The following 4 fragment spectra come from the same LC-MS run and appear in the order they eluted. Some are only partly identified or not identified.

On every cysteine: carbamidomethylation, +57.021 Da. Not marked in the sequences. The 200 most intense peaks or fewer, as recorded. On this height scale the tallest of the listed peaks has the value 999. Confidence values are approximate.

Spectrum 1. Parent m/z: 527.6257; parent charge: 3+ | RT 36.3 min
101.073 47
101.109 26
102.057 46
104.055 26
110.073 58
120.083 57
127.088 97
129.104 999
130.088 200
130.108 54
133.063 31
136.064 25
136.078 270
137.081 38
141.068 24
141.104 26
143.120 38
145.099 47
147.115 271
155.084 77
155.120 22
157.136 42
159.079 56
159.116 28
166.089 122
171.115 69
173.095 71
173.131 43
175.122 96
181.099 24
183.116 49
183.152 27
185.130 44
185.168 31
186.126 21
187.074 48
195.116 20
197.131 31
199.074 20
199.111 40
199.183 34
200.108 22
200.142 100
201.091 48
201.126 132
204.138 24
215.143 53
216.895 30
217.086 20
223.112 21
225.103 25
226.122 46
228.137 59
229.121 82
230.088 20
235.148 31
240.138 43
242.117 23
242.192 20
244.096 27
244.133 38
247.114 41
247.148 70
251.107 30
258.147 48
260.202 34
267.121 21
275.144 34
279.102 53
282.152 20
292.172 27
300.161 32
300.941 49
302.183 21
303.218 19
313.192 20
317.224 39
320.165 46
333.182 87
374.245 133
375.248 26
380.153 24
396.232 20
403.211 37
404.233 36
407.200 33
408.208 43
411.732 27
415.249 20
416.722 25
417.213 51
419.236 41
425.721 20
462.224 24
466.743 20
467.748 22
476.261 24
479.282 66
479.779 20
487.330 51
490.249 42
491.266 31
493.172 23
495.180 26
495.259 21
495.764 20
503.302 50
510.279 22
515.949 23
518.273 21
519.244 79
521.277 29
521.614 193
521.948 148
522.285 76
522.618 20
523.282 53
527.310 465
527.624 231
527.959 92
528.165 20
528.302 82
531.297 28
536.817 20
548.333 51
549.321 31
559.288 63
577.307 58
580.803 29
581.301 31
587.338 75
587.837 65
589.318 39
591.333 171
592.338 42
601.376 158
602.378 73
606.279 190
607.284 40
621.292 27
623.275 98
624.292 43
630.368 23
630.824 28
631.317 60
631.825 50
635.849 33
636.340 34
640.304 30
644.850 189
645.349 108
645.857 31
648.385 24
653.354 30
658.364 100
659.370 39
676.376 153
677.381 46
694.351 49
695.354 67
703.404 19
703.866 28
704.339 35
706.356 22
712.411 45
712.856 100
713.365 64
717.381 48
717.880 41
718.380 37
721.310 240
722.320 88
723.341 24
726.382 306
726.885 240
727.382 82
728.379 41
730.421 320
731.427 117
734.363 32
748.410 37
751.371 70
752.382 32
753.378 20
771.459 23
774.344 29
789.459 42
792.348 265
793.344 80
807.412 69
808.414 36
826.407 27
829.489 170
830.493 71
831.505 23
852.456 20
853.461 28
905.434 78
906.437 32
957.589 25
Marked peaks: 147.115 y1 +K, 260.202 y2 +L, 317.224 y3 +G, 159.116 y3++, 374.245 y4 +G, 487.330 y5 +L, 601.376 y6 +N, 730.421 y7 +E, 829.489 y8 +V, 415.249 y8++, 957.589 y9 +K, 536.817 y10++ +D, 587.338 y11++ +T, 644.850 y12++ +D, 726.382 y13++ +Y, 292.172 b2 +KY, 407.200 b3 +D, 623.275 b5 +TD, 751.371 b6 +K, 425.721 b7++ +V, 490.249 b8++ +E, 717.381 b13++, 129.104 y1-H2O, 130.088 y1-NH3, 242.192 y2-H2O, 712.411 y7-H2O, 635.849 y12-H2O++, 636.340 y12-NH3++, 275.144 b2-NH3, 416.722 b7-H2O++, 417.213 b7-NH3++, 101.109 a1, 521.277 prec-H2O+++, 521.614 prec-NH3+++, 228.137 internal LGG, 380.153 internal YDT, 495.180 internal YDTD, 102.057 imm E, 136.078 imm Y, 130.108 y1-H2O isotope, 137.081 imm Y isotope, 375.248 y4 isotope, 521.948 prec-NH3+++ isotope, 522.285 prec-NH3+++ 2nd isotope, 522.618 prec-NH3+++ 3rd isotope, 587.837 y11++ isotope, 602.378 y6 isotope, 645.349 y12++ isotope, 645.857 y12++ 2nd isotope, 717.880 b13++ isotope, 718.380 b13++ 2nd isotope, 726.885 y13++ isotope, 727.382 y13++ 2nd isotope, 731.427 y7 isotope, 830.493 y8 isotope
Hits: {"KYDTDKVENLGGLK via the M+1 peak": "99%"}
Calculated mass: 1578.8253 Da
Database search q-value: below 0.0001

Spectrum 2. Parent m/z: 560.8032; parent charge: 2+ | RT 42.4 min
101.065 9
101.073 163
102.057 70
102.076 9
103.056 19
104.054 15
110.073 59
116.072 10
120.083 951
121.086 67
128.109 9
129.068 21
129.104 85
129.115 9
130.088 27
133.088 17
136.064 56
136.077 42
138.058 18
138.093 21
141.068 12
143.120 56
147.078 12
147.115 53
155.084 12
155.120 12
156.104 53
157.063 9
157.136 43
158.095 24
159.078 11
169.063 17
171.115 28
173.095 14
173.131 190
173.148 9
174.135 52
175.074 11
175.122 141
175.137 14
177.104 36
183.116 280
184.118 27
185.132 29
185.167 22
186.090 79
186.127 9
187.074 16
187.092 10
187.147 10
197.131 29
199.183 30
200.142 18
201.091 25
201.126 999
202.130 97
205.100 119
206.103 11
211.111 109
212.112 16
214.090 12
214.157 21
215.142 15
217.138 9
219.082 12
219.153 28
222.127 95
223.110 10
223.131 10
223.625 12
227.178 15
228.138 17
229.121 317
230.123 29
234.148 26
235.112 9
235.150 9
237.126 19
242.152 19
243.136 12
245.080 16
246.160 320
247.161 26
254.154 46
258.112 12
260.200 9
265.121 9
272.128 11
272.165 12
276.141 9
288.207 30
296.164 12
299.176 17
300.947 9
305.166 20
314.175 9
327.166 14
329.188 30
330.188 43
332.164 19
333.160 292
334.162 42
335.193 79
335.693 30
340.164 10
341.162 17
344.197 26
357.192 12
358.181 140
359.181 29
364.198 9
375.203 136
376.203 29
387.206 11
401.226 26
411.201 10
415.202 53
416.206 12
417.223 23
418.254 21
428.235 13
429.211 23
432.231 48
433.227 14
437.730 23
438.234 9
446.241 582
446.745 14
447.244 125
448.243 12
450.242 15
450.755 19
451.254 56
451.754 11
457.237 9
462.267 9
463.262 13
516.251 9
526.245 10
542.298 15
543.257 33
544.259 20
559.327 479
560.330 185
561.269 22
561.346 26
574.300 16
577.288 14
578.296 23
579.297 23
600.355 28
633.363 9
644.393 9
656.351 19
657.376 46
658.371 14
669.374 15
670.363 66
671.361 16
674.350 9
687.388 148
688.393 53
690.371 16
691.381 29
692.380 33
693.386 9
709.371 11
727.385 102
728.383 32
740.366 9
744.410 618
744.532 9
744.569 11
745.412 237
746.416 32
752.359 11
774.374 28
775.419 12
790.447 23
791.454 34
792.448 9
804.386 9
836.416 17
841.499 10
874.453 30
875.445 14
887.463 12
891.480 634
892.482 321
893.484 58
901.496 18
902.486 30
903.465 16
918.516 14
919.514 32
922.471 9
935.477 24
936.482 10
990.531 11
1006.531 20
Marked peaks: 175.122 y1 +R, 246.160 y2 +A, 375.203 y3 +E, 446.241 y4 +A, 687.388 y6 +QI, 344.197 y6++, 744.410 y7 +G, 891.480 y8 +F, 229.121 b2 +EV, 158.095 y1-NH3, 357.192 y3-H2O, 428.235 y4-H2O, 429.211 y4-NH3, 542.298 y5-NH3, 669.374 y6-H2O, 670.363 y6-NH3, 335.193 y6-H2O++, 364.198 y7-NH3++, 874.453 y8-NH3, 437.730 y8-NH3++, 211.111 b2-H2O, 358.181 b3-H2O, 415.202 b4-H2O, 656.351 b6-H2O, 727.385 b7-H2O, 102.057 a1, 201.126 a2, 157.136 internal IA-CO, 173.095 internal AE-CO, 177.104 internal FG-CO, 185.132 internal IA, 186.090 internal GQ, 201.091 internal AE, 205.100 internal FG, 214.157 internal QI-CO, 242.152 internal QI, 272.128 internal AEA, 296.164 internal IAE-H2O, 299.176 internal GQI, 314.175 internal IAE, 333.160 internal FGQ, 432.231 internal VFGQ, 101.073 imm Q, 120.083 imm F, 129.115 imm R, 102.076 imm Q isotope, 121.086 imm F isotope, 187.092 internal GQ isotope, 202.130 a2 isotope, 206.103 internal FG isotope, 212.112 b2-H2O isotope, 230.123 b2 isotope, 247.161 y2 isotope, 334.162 internal FGQ isotope, 335.693 y6-H2O++ isotope, 359.181 b3-H2O isotope, 376.203 y3 isotope, 416.206 b4-H2O isotope, 438.234 y8-NH3++ isotope, 447.244 y4 isotope, 448.243 y4 2nd isotope, 671.361 y6-NH3 isotope, 688.393 y6 isotope, 728.383 b7-H2O isotope, 745.412 y7 isotope, 746.416 y7 2nd isotope, 892.482 y8 isotope, 893.484 y8 2nd isotope
Hits: {"EVFGQIAEAR via the M+1 peak": "99%"}
Calculated mass: 1118.5720 Da
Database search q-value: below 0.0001
Protein match: LemA family protein (lemA, A0A1D2KQS5)
Species: Brochothrix thermosphacta

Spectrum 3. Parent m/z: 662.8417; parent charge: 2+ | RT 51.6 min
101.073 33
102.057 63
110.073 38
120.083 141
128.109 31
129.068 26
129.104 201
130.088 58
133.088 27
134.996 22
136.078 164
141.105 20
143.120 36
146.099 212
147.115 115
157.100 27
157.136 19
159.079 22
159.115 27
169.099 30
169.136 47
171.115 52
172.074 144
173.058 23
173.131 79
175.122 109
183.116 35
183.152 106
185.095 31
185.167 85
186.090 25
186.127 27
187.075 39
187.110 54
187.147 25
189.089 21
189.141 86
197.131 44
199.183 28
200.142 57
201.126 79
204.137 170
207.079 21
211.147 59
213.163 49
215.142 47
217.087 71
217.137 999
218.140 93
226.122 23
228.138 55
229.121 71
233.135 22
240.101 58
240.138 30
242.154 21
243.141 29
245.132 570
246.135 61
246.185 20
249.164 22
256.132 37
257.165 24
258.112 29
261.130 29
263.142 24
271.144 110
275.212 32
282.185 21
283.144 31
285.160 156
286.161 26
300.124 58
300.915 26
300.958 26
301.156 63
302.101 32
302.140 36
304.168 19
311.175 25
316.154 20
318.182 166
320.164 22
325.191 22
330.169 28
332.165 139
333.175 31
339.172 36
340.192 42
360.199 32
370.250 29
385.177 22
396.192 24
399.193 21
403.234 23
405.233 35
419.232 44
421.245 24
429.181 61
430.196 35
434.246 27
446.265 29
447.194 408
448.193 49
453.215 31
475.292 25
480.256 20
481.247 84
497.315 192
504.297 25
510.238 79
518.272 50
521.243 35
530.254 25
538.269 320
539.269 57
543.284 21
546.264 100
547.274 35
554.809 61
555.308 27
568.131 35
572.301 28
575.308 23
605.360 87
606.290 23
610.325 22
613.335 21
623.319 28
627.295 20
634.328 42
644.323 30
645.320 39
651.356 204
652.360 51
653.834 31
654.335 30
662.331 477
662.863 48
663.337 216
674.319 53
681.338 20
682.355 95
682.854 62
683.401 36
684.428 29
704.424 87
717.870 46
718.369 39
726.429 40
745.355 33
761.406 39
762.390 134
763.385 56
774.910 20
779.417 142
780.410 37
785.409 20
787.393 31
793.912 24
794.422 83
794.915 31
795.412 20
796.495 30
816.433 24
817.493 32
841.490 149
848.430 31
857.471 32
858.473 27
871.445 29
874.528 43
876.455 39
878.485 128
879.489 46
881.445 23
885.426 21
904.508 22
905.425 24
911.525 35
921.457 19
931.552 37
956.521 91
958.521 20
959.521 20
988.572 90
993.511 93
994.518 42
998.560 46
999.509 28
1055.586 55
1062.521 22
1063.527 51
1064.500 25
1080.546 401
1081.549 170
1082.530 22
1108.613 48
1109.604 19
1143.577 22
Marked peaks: 147.115 y1 +K, 204.137 y2 +G, 318.182 y3 +N, 481.247 y4 +Y, 538.269 y5 +G, 651.356 y6 +L, 779.417 y7 +Q, 878.485 y8 +V, 993.511 y9 +D, 1080.546 y10 +S, 245.132 b2 +(+26.02)-FA, 332.165 b3 +S, 447.194 b4 +D, 546.264 b5 +V, 674.319 b6 +Q, 129.104 y1-H2O, 130.088 y1-NH3, 186.127 y2-H2O, 187.110 y2-NH3, 301.156 y3-NH3, 521.243 y5-NH3, 634.328 y6-NH3, 762.390 y7-NH3, 1063.527 y10-NH3, 429.181 b4-H2O, 146.099 a1, 217.137 a2, 304.168 a3, 518.272 a5, 653.834 prec-H2O++, 143.120 internal LG-CO, 159.079 internal AS, 171.115 internal LG, 172.074 internal NG, 200.142 internal VQ-CO, 228.138 internal VQ, 242.154 internal QL, 302.140 internal SDV, 101.073 imm Q, 120.083 imm F, 136.078 imm Y, 218.140 a2 isotope, 246.135 b2 isotope, 448.193 b4 isotope, 539.269 y5 isotope, 652.360 y6 isotope, 654.335 prec-H2O++ isotope, 879.489 y8 isotope, 994.518 y9 isotope, 1081.549 y10 isotope
Hits: {"(+26.02)-FASDVQLGYNGK": "85%"}
Calculated mass: 1323.6459 Da
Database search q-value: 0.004
Protein match: Phosphocarrier protein HPr (ptsH, A0A1D2KKG1)
Species: Brochothrix thermosphacta

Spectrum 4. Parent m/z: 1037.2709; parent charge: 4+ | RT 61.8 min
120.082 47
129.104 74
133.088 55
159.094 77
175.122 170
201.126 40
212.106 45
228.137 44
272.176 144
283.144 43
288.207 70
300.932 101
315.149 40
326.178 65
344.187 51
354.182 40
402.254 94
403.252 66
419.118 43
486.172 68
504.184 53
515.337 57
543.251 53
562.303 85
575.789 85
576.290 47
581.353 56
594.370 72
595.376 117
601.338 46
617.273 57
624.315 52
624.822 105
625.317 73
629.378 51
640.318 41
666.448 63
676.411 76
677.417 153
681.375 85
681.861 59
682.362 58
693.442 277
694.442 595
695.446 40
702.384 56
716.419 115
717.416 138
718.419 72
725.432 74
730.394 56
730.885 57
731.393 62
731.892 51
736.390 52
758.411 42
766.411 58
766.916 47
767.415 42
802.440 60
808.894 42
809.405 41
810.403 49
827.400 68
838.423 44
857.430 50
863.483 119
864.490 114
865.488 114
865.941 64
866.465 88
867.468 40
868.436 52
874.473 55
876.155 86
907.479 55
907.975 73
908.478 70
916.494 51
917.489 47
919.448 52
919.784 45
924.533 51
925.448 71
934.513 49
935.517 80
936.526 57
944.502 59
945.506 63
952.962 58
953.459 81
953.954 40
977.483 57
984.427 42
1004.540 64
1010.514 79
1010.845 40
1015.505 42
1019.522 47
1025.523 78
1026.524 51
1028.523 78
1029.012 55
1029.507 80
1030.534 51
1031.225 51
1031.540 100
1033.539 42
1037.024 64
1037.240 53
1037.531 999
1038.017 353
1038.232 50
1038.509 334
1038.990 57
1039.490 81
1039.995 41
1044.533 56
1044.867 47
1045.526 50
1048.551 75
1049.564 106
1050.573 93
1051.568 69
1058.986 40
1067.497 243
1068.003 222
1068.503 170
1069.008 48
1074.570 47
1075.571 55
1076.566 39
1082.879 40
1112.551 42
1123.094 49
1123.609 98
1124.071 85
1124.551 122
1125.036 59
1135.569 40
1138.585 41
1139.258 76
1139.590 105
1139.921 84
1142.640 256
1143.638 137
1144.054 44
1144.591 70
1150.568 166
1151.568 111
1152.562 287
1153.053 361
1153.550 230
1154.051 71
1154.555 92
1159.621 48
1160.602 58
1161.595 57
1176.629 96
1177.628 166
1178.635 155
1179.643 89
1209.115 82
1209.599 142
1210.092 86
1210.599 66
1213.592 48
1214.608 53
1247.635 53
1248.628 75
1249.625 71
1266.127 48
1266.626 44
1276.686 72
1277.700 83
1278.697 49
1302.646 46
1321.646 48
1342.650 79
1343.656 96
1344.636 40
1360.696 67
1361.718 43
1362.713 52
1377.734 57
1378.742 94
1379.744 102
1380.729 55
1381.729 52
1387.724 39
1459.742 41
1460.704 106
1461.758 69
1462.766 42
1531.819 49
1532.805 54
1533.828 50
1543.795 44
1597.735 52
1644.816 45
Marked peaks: 175.122 y1 +R, 562.303 y5, 838.423 y7 +FE, 925.448 y8 +S, 1150.568 y11 +PGA, 575.789 y11++, 640.318 y12++ +E, 1597.735 y15 +GFN, 952.962 y18++ +GHI, 1038.990 y20++ +GN(+0.98), 1067.497 y21++ +G, 977.483 b8, 1302.646 b11 +PLD, 808.894 b13++ +WQ, 1152.562 b32+++, 1214.608 b34+++ +EG, 1058.986 y21-NH3++, 1144.054 y23-NH3++, 601.338 b5-H2O, 1112.551 b20-H2O++, 1209.599 b22-H2O++, 120.082 imm F, 159.094 imm W, 576.290 y11++ isotope, 953.459 y18++ isotope, 953.954 y18++ 2nd isotope, 1039.490 y20++ isotope, 1039.995 y20++ 2nd isotope, 1068.003 y21++ isotope, 1068.503 y21++ 2nd isotope, 1069.008 y21++ 3rd isotope, 1151.568 y11 isotope, 1210.092 b22-H2O++ isotope, 1210.599 b22-H2O++ 2nd isotope
Hits: {"YDKVLDENPLDWQLLGIGGN(+0.98)GHIGFNEPGASFEGTTQR": "55%"}

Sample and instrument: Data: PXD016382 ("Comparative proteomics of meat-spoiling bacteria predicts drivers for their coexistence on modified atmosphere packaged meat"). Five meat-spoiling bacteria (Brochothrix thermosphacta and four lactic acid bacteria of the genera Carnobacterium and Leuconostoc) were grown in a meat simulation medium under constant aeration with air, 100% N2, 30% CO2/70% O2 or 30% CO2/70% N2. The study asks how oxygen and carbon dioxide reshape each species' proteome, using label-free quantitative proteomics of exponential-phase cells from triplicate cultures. Experimental condition: material: bacterial cells; medium: meat simulation medium; time: exponential growth phase. Proteolysis was carried out with trypsin. Which instrument and fragmentation? Q Exactive HF-X and HCD.